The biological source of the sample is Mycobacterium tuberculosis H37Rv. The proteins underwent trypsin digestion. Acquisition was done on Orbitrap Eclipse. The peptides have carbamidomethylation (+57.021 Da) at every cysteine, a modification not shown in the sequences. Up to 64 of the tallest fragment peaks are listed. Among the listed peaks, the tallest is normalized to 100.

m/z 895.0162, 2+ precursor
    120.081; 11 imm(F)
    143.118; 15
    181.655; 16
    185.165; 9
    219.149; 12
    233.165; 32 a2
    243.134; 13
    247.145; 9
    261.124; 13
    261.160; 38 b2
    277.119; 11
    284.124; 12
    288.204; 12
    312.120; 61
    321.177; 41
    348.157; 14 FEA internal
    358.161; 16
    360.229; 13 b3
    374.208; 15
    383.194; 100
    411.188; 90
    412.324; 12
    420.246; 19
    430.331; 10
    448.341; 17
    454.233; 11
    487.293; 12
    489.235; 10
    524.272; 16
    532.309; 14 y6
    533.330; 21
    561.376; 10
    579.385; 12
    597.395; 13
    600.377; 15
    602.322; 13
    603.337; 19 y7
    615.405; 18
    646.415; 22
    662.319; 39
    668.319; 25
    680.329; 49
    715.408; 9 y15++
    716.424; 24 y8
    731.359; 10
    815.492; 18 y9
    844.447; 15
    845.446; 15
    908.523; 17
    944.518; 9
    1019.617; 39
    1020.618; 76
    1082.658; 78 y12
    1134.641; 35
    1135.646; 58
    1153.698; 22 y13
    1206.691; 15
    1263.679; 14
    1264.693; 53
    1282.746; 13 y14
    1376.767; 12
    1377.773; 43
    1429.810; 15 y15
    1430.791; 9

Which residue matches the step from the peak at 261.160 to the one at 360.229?
The step is 99.069; valine (V) has residue mass 99.068 and matches it.

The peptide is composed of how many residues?
18 amino acid residues.

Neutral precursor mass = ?
1788.018 Da = 2 × (m/z − 1.00728).

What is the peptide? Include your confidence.
FIVFEAPAVVLATGGIGK, 0.99

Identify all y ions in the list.
y6, y7, y8, y9, y12, y13, y14 and y15.

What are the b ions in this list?
b2 and b3.